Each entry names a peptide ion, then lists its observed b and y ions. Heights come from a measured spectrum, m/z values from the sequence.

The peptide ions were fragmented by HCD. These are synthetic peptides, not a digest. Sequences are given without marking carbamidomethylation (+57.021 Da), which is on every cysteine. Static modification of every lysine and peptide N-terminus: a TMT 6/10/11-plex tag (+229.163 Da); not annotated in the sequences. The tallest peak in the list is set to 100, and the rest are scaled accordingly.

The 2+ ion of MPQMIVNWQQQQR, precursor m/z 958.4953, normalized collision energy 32
{175.119, 13} "y1"
{303.178, 3} "y2"
{361.211, 100} "b1"
{431.236, 4} "y3"
{458.263, 4} "b2"
{559.295, 6} "y4"
{586.322, 12} "b3"
{687.353, 8} "y5"
{717.363, 16} "b4"
{778.394, 12} "y12++"
{830.447, 19} "b5"
{873.433, 10} "y6"
{929.515, 15} "b6"
{987.476, 23} "y7"
{1043.558, 13} "b7"
{1086.544, 27} "y8"
{1199.628, 18} "y9"
{1229.637, 4} "b8"
{1330.668, 15} "y10"
{1357.696, 4} "b9"
{1458.727, 6} "y11"
{1485.754, 2} "b10"
{1555.780, 92} "y12"
{1613.813, 1} "b11"
{1741.872, 3} "b12"

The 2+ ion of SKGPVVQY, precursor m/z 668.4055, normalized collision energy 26
{310.140, 7} "y2"
{317.202, 2} "b1"
{409.208, 2} "y3"
{414.771, 1} "b4++"
{464.305, 35} "b5++"
{513.839, 59} "b6++"
{577.869, 100} "b7++"
{605.329, 2} "y5"
{662.351, 2} "y6"
{674.460, 5} "b2"
{731.482, 3} "b3"
{927.603, 11} "b5"
{1019.609, 2} "y7"
{1026.671, 20} "b6"

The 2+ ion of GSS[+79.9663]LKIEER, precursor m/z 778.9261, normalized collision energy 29
{175.119, 56} "y1"
{287.192, 6} "b1"
{304.162, 100} "y2"
{374.224, 7} "b2"
{433.204, 23} "y3"
{546.288, 21} "y4"
{691.870, 9} "b8++"
{903.546, 9} "y5"
{1011.564, 7} "b5"
{1016.630, 19} "y6"
{1124.648, 6} "b6"
{1253.691, 15} "b7"
{1382.733, 12} "b8"

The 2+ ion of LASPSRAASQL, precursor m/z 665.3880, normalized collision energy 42
{132.102, 7} "y1"
{260.160, 5} "y2"
{343.254, 79} "b1"
{347.193, 3} "y3"
{414.291, 58} "b2"
{421.258, 21} "b6++"
{456.777, 4} "b7++"
{492.295, 6} "b8++"
{501.323, 100} "b3"
{535.811, 10} "b9++"
{599.841, 13} "b10++"
{645.368, 5} "y6"
{685.408, 19} "b5"
{829.453, 24} "y8"
{916.485, 19} "y9"
{987.522, 46} "y10"

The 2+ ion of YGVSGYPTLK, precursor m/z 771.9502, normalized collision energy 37
{376.276, 67} "y1"
{393.234, 32} "b1"
{450.255, 39} "b2"
{489.360, 26} "y2"
{549.323, 31} "b3"
{590.407, 7} "y3"
{636.355, 21} "b4"
{687.460, 100} "y4"
{693.377, 40} "b5"
{850.524, 10} "y5"
{856.440, 50} "b6"
{907.545, 14} "y6"
{953.493, 2} "b7"
{994.577, 26} "y7"
{1054.541, 11} "b8"
{1093.646, 4} "y8"
{1150.667, 15} "y9"
{1167.625, 7} "b9"

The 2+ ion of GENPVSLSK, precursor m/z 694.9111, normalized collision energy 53
{287.192, 65} "b1"
{376.276, 24} "y1"
{416.234, 90} "b2"
{463.308, 28} "y2"
{530.277, 100} "b3"
{576.392, 7} "y3"
{627.330, 29} "b4"
{663.424, 10} "y4"
{726.398, 9} "b5"
{762.492, 2} "y5"
{813.430, 4} "b6"
{859.545, 3} "y6"

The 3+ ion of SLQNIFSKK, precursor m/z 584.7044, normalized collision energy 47
{317.202, 100} "b1"
{367.270, 2} "y2++"
{376.276, 72} "y1"
{410.786, 7} "y3++"
{430.286, 59} "b2"
{484.321, 11} "y4++"
{540.863, 4} "y5++"
{558.345, 63} "b3"
{597.884, 4} "y6++"
{661.913, 3} "y7++"
{672.388, 80} "b4"
{718.456, 3} "y8++"
{733.534, 7} "y2"
{785.472, 26} "b5"
{820.566, 14} "y3"
{932.540, 13} "b6"
{967.634, 15} "y4"
{1019.572, 7} "b7"
{1194.761, 4} "y6"

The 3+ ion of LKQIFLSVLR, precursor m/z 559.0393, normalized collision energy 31
{175.119, 90} "y1"
{288.203, 4} "y2"
{343.254, 10} "b1"
{350.760, 28} "b2++"
{414.789, 47} "b3++"
{424.274, 6} "y7++"
{471.331, 72} "b4++"
{474.303, 18} "y4"
{544.865, 33} "b5++"
{587.388, 23} "y5"
{601.407, 43} "b6++"
{644.923, 100} "b7++"
{666.932, 37} "y9++"
{694.458, 84} "b8++"
{734.456, 46} "y6"
{751.000, 55} "b9++"
{847.540, 17} "y7"
{975.599, 17} "y8"

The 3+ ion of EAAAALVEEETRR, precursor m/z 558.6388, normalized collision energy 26
{175.119, 59} "y1"
{216.638, 42} "y3++"
{281.159, 24} "y4++"
{331.220, 5} "y2"
{345.680, 53} "y5++"
{359.213, 12} "b1"
{410.201, 9} "y6++"
{430.250, 5} "b2"
{459.736, 14} "y7++"
{501.287, 12} "b3"
{516.278, 10} "y8++"
{561.310, 9} "y4"
{572.324, 33} "b4"
{643.361, 98} "b5"
{658.352, 27} "y12++"
{750.399, 100} "b12++"
{756.445, 76} "b6"
{819.396, 19} "y6"
{855.514, 18} "b7"
{918.464, 8} "y7"
{984.556, 18} "b8"
{1113.599, 13} "b9"
{1242.641, 13} "b10"

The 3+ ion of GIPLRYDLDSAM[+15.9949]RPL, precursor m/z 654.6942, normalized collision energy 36
{229.155, 46} "y2"
{287.192, 10} "b1"
{383.760, 22} "b5++"
{385.256, 8} "y3"
{400.276, 59} "b2"
{465.292, 2} "b6++"
{497.328, 1} "b3"
{522.806, 100} "b7++"
{532.291, 2} "y4"
{579.348, 8} "b8++"
{603.328, 1} "y5"
{610.413, 10} "b4"
{636.861, 96} "b9++"
{680.377, 18} "b10++"
{690.360, 14} "y6"
{715.896, 21} "b11++"
{781.903, 3} "y13++"
{789.413, 3} "b12++"
{805.387, 5} "y7"
{918.471, 5} "y8"
{1033.498, 1} "y9"
{1044.604, 1} "b7"
{1196.562, 1} "y10"

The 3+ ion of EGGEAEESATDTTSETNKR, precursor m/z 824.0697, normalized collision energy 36
{175.119, 20} "y1"
{266.692, 4} "y2++"
{323.714, 3} "y3++"
{359.213, 26} "b1"
{374.237, 23} "y4++"
{416.234, 7} "b2"
{438.759, 3} "y5++"
{473.256, 9} "b3"
{482.275, 7} "y6++"
{532.377, 2} "y2"
{532.799, 9} "y7++"
{583.322, 100} "y8++"
{602.298, 38} "b4"
{640.836, 8} "y9++"
{646.420, 3} "y3"
{673.335, 36} "b5"
{691.360, 11} "y10++"
{726.878, 8} "y11++"
{747.467, 10} "y4"
{770.394, 23} "y12++"
{802.378, 46} "b6"
{834.916, 13} "y13++"
{876.510, 5} "y5"
{899.437, 8} "y14++"
{931.421, 35} "b7"
{934.955, 15} "y15++"
{963.542, 15} "y6"
{999.477, 3} "y16++"
{1018.453, 18} "b8"
{1027.987, 6} "y17++"
{1056.498, 22} "y18++"
{1064.590, 11} "y7"
{1089.490, 14} "b9"
{1148.545, 26} "b18++"
{1165.637, 16} "y8"
{1190.537, 5} "b10"
{1280.664, 11} "y9"
{1305.564, 28} "b11"
{1381.712, 10} "y10"
{1406.612, 2} "b12"
{1452.749, 5} "y11"
{1507.660, 2} "b13"
{1539.781, 6} "y12"
{1668.824, 2} "y13"
{1723.734, 1} "b15"

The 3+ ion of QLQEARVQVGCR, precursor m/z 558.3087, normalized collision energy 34
{175.119, 16} "y1"
{358.229, 11} "b1"
{359.687, 1} "y6++"
{392.171, 7} "y3"
{437.737, 2} "y7++"
{471.313, 10} "b2"
{473.256, 100} "y8++"
{478.280, 9} "b6++"
{491.239, 7} "y4"
{537.777, 1} "y9++"
{591.843, 12} "b8++"
{599.371, 11} "b3"
{601.807, 5} "y10++"
{619.298, 9} "y5"
{641.377, 7} "b9++"
{658.349, 11} "y11++"
{669.888, 13} "b10++"
{718.366, 10} "y6"
{728.414, 33} "b4"
{749.904, 15} "b11++"
{799.451, 2} "b5"

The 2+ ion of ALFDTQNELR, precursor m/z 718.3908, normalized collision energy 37
{175.119, 60} "y1"
{288.203, 63} "y2"
{301.207, 66} "b1"
{414.291, 41} "b2"
{417.246, 6} "y3"
{531.289, 7} "y4"
{561.360, 24} "b3"
{659.347, 5} "y5"
{676.387, 87} "b4"
{760.395, 100} "y6"
{777.434, 20} "b5"
{875.422, 13} "y7"
{905.493, 19} "b6"
{1019.536, 15} "b7"
{1022.490, 21} "y8"
{1135.574, 23} "y9"
{1148.578, 16} "b8"

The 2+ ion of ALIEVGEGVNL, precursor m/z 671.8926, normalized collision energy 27
{132.102, 3} "y1"
{246.145, 90} "y2"
{301.207, 1} "b1"
{345.213, 5} "y3"
{402.235, 5} "y4"
{414.291, 4} "b2"
{527.375, 21} "b3"
{531.277, 2} "y5"
{588.299, 7} "y6"
{656.418, 50} "b4"
{687.367, 3} "y7"
{755.486, 87} "b5"
{812.508, 31} "b6"
{941.551, 51} "b7"
{998.572, 100} "b8"
{1097.640, 87} "b9"
{1211.683, 3} "b10"